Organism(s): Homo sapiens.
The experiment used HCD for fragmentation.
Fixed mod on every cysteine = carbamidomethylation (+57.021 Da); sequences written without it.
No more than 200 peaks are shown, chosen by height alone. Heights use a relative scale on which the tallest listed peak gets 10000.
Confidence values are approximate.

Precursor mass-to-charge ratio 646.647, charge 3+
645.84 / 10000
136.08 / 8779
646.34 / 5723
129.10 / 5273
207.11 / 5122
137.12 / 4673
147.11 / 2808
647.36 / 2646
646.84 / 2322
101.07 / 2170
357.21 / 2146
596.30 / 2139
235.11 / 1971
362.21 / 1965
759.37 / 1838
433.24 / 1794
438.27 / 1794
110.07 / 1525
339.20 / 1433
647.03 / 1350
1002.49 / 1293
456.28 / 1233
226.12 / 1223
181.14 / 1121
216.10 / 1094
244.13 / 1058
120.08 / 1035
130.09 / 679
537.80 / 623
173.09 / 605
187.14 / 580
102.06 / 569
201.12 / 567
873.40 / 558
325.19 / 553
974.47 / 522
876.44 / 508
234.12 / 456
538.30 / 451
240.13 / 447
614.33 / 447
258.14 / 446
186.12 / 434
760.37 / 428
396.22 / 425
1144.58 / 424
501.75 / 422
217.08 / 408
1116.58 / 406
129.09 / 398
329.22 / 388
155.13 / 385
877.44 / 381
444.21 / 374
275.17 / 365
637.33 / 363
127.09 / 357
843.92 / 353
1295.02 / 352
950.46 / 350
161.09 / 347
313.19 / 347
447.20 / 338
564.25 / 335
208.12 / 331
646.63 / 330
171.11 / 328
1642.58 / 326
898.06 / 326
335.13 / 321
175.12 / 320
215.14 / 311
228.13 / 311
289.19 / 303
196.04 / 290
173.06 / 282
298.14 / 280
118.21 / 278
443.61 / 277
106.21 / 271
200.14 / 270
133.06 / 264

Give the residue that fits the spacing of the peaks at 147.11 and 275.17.
The gap comes to 128.06. The residue that fits is glutamine (Q), residue mass 128.06.

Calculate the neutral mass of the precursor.
1936.919 Da = 3 × (m/z − 1.00728).

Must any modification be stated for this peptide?
The answer is no.

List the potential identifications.
AYQTGKDISTNYYASQK (prob. 0.99)

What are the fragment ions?
147.11 y_1 | 275.17 y_2 | 362.21 y_3 | 433.24 y_4 | 596.30 y_5 | 759.37 y_6 | 873.40 y_7 | 974.47 y_8 | 235.11 b_2 | 129.10 y_1-18 | 130.09 y_1-17 | 258.14 y_2-17 | 173.09 y_3-17^2 | 843.92 y_15-17^2 | 447.20 b_4-17 | 207.11 a_2 | 186.12 internal GK | 201.12 internal IS | 216.10 internal TN | 244.13 internal KD | 357.21 internal KDI | 101.07 imm. Q | 136.08 imm. Y | 208.12 a_2 M+1 | 760.37 y_6 M+1

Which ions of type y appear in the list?
y1, y2, y3, y4, y5, y6, y7 and y8.

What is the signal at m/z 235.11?
The annotation at m/z 235.11 is b_2, which stands for the first 2 residues (AY), charge 1+.